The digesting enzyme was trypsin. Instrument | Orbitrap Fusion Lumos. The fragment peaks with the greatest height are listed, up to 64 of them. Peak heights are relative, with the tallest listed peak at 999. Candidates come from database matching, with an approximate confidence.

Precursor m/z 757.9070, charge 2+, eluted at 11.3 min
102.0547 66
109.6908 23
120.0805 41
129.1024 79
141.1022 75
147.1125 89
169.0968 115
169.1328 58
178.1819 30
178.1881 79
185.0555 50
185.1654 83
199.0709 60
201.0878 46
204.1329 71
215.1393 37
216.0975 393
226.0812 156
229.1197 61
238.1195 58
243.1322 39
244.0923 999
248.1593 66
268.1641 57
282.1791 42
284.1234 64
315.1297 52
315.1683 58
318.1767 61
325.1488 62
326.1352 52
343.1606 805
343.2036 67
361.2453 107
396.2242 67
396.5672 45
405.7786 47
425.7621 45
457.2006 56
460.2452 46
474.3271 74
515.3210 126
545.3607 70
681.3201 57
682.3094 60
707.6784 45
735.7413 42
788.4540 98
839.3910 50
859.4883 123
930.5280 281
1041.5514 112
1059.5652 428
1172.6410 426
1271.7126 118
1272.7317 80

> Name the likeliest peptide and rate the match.
NEVIEAANEALLTK (very high)

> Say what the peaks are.
mz,ion
244.0923,b2
343.1606,b3
1059.5652,y10
1172.6410,y11
216.0975,a2
930.5280,y9
226.0812,b2-H2O
859.4883,y8
1271.7126,y12
1041.5514,y10-H2O
361.2453,y3
788.4540,y7
147.1125,y1
129.1024,y1-H2O
474.3271,y4
545.3607,y5
248.1593,y2
102.0547,immonium E
325.1488,b3-H2O
229.1197,EV internal
315.1683,a3
315.1297,ANE internal
326.1352,b3-NH3
201.0878,EA internal
243.1322,IE internal
215.1393,LT internal

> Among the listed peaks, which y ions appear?
y1, y2, y3, y4, y5, y7, y8, y9, y10, y11 and y12.

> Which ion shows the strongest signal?
The peak at m/z 244.0923 belongs to b2, i.e. the first 2 residues (NE), charge 1+.